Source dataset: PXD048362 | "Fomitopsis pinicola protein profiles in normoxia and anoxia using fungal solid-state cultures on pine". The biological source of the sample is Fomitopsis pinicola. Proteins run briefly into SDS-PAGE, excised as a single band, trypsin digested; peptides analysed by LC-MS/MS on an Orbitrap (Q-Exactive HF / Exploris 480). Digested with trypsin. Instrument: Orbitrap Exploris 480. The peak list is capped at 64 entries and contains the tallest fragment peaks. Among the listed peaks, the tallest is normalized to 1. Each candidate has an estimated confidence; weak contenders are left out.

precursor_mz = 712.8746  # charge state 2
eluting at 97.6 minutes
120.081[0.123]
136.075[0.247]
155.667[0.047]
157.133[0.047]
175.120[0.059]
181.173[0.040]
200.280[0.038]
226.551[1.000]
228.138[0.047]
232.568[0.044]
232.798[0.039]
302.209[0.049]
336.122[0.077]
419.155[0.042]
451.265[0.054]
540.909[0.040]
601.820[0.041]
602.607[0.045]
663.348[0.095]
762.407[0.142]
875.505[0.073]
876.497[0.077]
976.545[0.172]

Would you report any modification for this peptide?
Yes: deamidation on N1.

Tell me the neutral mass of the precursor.
Mass (neutral) 1423.735 Da, computed as (m/z − 1.00728) × 2.

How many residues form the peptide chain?
The peptide is 12 residues long.

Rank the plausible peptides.
- N(deam)GYLTIVPDYLR, 95%

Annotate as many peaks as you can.
136.075: immonium Y, 976.545: y8, 762.407: b7, 663.348: b6, 336.122: b3, 875.505: y7, 175.120: y1, 451.265: y3